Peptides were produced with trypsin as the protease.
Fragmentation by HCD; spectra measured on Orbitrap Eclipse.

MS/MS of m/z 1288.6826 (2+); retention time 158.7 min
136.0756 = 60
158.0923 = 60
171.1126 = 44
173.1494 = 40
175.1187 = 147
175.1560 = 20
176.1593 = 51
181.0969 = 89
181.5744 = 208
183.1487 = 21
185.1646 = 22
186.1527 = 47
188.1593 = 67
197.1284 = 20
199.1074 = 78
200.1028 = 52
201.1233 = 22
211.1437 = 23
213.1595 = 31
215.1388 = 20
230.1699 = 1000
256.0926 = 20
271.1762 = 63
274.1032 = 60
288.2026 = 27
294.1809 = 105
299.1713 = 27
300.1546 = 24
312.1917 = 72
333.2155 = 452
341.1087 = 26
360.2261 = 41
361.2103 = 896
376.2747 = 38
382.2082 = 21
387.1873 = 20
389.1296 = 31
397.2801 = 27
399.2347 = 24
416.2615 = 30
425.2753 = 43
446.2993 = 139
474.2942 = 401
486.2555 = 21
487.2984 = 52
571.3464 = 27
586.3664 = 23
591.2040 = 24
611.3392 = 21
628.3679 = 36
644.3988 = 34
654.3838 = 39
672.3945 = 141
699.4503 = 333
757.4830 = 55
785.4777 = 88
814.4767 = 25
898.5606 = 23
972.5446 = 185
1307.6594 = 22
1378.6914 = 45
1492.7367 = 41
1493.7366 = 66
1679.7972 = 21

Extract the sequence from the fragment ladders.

The precursor has m/z 1288.6826 and charge 2+, which gives a neutral mass of 2575.351 Da.

y ladder from the C-terminus, baseline water + proton = 19.018:
y1 175.1187: +156.1009 = R
y2 288.2026: +113.0839 = L/I
y3 416.2615: +128.0589 = Q
y4 487.2984: +71.0369 = A
y5 586.3664: +99.0680 = V
y6 699.4503: +113.0839 = L/I
y7 814.4767: +115.0264 = D
y9 972.5446: +158.0679 = a mass that would fit A + S, or G + T
y 1307.6594: +335.1148 = unidentified residues
y 1378.6914: +71.0320 = A
y 1492.7367: +114.0453 = N
From the last y ion to the intact peptide (MH+): 1083.62 = unidentified residues

The b series is read from the N-terminus and starts from a proton (1.007):
b1 361.2103: +360.2030 = M with the terminal +229.16
b2 474.2942: +113.0839 = L/I
b3 571.3464: +97.0522 = P
b4 672.3945: +101.0481 = T
b5 785.4777: +113.0832 = L/I
b6 898.5606: +113.0829 = L/I

Joining the ladders at b 898.5606 and y 1492.7367: 186.07 = a mass that would fit W, or A + D, or E + G

Putting the steps together: (tmt)-MLPTLL[186.07]NA[335.1148][158.0679]DLVAQLR. This is not a full sequence. Leu and Ile weigh the same, so both are written L.

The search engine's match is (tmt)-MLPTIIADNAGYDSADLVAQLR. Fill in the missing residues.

- AD: calculated 186.064, observed 186.07
- GYD: calculated 335.112, observed 335.1148
- SA: calculated 158.069, observed 158.0679
The whole peptide comes to 2575.352 Da, against 2575.351 measured.

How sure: 0.99
Identified fragments:
136.08 → imm Y
158.09 → y1-NH3
171.11 → internal VA
175.12 → y1
181.10 → internal PT-H2O
183.15 → internal LP-CO
185.16 → internal LV-CO
197.13 → internal TI-H2O
199.11 → internal PT
200.10 → internal AQ
211.14 → internal LP
213.16 → internal LV
215.14 → internal TI
230.17 → tag ion
256.09 → internal DSA-H2O
271.18 → y2-NH3
274.10 → internal DSA
288.20 → y2
294.18 → internal LPT-H2O
299.17 → internal VAQ
300.15 → internal IAD
312.19 → internal LPT
333.22 → a1
361.21 → b1
387.19 → internal SADL
389.13 → internal DSAD
399.23 → y3-NH3
416.26 → y3
425.28 → internal LPTI
446.30 → a2
474.29 → b2
487.30 → y4
571.35 → b3
586.37 → y5
611.34 → internal PTIIAD
644.40 → a4
654.38 → b4-H2O
672.39 → b4
699.45 → y6
757.48 → a5
785.48 → b5
814.48 → y7
898.56 → b6
972.54 → y9
1307.66 → y12
1378.69 → y13
1492.74 → y14
1493.74 → y14 iso1